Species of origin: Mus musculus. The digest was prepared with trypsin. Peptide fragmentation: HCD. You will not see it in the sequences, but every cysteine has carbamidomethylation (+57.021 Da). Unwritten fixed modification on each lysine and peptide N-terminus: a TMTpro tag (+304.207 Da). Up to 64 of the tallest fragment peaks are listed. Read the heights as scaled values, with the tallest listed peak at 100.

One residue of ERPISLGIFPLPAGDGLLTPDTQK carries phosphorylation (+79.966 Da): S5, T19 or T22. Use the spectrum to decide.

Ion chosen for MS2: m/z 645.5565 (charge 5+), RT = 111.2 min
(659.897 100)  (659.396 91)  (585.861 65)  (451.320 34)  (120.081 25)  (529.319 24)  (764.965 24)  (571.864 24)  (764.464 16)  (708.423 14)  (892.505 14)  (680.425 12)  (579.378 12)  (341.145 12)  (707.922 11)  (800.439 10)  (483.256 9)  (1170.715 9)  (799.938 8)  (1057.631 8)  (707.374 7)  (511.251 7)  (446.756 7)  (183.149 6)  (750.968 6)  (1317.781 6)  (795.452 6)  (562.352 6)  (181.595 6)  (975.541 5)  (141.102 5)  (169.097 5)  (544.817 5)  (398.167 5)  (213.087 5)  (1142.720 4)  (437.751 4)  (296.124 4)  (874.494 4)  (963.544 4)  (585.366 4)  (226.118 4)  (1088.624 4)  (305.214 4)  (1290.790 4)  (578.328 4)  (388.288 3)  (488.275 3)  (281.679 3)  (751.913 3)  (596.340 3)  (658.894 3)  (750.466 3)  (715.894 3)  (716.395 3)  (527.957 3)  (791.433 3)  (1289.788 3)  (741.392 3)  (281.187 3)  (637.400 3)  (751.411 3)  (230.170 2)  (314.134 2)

It sits on T19: ERPISLGIFPLPAGDGLLT(ph)PDTQK. It is T19, and not T22, that fits y5++ at 446.756, y3 at 680.425 and y5 at 892.505. With the modification on T19 there is a fit to b7++ at 529.319, b8++ at 585.861 and b9++ at 659.396; with it on S5 there is not.

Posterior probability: 0.99
Matched peaks:
| m/z | ion |
|---|---|
| 451.320 | y1 |
| 579.378 | y2 |
| 680.425 | y3 |
| 795.452 | y4 |
| 892.505 | y5 |
| 446.756 | y5++ |
| 1057.631 | b7 |
| 529.319 | b7++ |
| 1170.715 | b8 |
| 585.861 | b8++ |
| 1317.781 | b9 |
| 659.396 | b9++ |
| 707.922 | b10++ |
| 764.464 | b11++ |
| 562.352 | y2-NH3 |
| 281.679 | y2-NH3++ |
| 874.494 | y5-H2O |
| 437.751 | y5-H2O++ |
| 975.541 | y6-H3PO4 |
| 488.275 | y6-H3PO4++ |
| 1088.624 | y7-H3PO4 |
| 544.817 | y7-H3PO4++ |
| 715.894 | y11-H3PO4++ |
| 751.411 | y12-H3PO4++ |
| 799.938 | y13-H3PO4++ |
| 1142.720 | a8 |
| 1289.788 | a9 |
| 141.102 | internal PA-CO |
| 169.097 | internal PA |
| 213.087 | internal PD |
| 226.118 | internal PAG |
| 296.124 | internal PDT-H2O |
| 314.134 | internal PDT |
| 341.145 | internal PAGD |
| 398.167 | internal PAGDG |
| 511.251 | internal PAGDGL |
| 120.081 | imm(F) |
| 305.214 | cleaved tag |
| 659.897 | b9++ isotope |
| 708.423 | b10++ isotope |
| 716.395 | y11-H3PO4++ isotope |
| 751.913 | y12-H3PO4++ isotope |
| 764.965 | b11++ isotope |
| 800.439 | y13-H3PO4++ isotope |
| 1290.790 | a9 isotope |